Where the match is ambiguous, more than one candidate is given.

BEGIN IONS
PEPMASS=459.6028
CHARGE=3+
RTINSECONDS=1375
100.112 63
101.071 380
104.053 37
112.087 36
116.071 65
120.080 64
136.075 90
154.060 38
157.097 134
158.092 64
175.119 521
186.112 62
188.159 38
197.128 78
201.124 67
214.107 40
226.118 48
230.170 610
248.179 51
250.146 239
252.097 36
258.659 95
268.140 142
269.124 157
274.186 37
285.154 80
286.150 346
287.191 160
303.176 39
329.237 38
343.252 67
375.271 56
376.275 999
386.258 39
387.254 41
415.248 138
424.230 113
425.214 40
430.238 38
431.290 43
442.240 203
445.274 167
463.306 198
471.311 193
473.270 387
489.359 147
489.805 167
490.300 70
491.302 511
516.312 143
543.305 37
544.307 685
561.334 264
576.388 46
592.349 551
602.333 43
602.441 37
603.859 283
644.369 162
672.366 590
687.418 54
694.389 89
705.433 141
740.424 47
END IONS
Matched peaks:
- 376.275: y1
- 491.302: y2
- 592.349: y3
- 705.433: y4
- 287.191: b1
- 473.270: b2
- 544.307: b3
- 672.366: b4
- 687.418: y4-H2O
- 445.274: a2
- 516.312: a3
- 644.369: a4
- 101.071: imm Q
- 230.170: tag ion
Sequences that fit:
- [TMT6plex]-GWAQLTDK[TMT6plex]	99%
Modifications: a TMT 6/10/11-plex tag on the N-terminus and a TMT 6/10/11-plex tag on K8
Molecular formula: C57[13C]8H103N13[15N]2O17
Calculated monoisotopic mass: 1375.7865 Da
Precursor error: +0.0 ppm
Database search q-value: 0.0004
Protein: Activating signal cointegrator 1 complex subunit 3 (SNRNP200, A0A8V0Z655)
Protein positions: 1103-1110
Measured neutral mass: 1375.787 Da
Residues whose order the peaks leave open: none

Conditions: This sample is of Gallus gallus origin. The sample: strain: specific-pathogen-free chicken; material: bursa of Fabricius; fraction: 5. Digestion was done with trypsin. Instrument: Q Exactive Plus; fragmentation: HCD.